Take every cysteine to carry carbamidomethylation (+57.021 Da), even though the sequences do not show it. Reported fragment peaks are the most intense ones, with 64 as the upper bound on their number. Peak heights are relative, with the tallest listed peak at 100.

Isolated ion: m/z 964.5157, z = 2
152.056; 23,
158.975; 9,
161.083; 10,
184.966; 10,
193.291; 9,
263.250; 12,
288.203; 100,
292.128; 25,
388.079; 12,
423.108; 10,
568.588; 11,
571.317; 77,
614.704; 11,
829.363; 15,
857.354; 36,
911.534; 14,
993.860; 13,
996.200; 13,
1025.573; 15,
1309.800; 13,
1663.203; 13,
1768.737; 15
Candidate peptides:
1. YQAEGAGILNNILPADIR	fairly confident
Modified residues: none; Theoretical neutral mass: 1927.0163 Da; Precursor error: +0.3 ppm; Precursor neutral mass: 1927.017 Da; Order not shown by the fragments: Y1-Q2, A3-L9, N11-L13, P14-D16, I17-R18
Peak annotations:
288.203 y2
571.317 y5
911.534 y8
1025.573 y9
292.128 b2

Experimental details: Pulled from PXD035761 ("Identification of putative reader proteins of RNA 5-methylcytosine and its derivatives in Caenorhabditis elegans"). Species of origin: Caenorhabditis elegans. Enzyme used for proteolysis: trypsin. Run on Q Exactive. Where isotope peaks gave a fragment's charge, it was converted to its singly charged m/z.